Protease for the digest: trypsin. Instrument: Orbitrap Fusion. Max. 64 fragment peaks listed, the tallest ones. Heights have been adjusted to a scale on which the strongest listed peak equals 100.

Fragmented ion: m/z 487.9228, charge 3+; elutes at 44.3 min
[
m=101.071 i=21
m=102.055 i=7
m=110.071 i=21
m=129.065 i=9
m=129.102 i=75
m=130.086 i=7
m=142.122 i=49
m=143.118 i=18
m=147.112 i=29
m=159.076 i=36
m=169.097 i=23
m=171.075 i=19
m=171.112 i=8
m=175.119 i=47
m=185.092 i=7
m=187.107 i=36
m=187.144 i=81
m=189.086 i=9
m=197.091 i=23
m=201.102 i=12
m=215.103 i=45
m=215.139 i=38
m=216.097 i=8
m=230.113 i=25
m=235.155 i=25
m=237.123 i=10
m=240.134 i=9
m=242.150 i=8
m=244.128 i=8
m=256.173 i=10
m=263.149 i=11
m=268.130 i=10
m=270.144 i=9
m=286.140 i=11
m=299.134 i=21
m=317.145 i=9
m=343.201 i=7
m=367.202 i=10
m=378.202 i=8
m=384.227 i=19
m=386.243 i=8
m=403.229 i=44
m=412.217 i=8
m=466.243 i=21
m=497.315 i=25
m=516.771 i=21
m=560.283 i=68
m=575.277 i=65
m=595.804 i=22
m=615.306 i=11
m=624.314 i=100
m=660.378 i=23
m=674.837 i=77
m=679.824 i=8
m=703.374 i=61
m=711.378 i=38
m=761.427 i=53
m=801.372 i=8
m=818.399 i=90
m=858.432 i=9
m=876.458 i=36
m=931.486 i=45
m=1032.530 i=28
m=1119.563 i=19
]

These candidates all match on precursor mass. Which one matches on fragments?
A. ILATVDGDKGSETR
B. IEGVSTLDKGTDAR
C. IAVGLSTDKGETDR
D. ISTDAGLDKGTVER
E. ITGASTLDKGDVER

Chosen: E (ITGASTLDKGDVER).

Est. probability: 0.99
Labelled peaks:
101.071  int(GA-CO)
102.055  imm E
129.065  int(GA)
159.076  int(TG)
171.075  int(ST-H2O)
175.119  y1
187.107  int(DV-CO)
187.144  a2
189.086  int(ST)
215.103  int(DV)
215.139  b2
216.097  int(GAS)
230.113  int(TGA)
244.128  int(DK)
317.145  int(TGAS)
343.201  b4
403.229  y3
412.217  b5-H2O
466.243  y8++
516.771  y9++
560.283  y10++
575.277  y5
595.804  y11++
615.306  y12-H2O++
624.314  y12++
674.837  y13++
703.374  y6
801.372  y7-NH3
818.399  y7
931.486  y8
1032.530  y9
1119.563  y10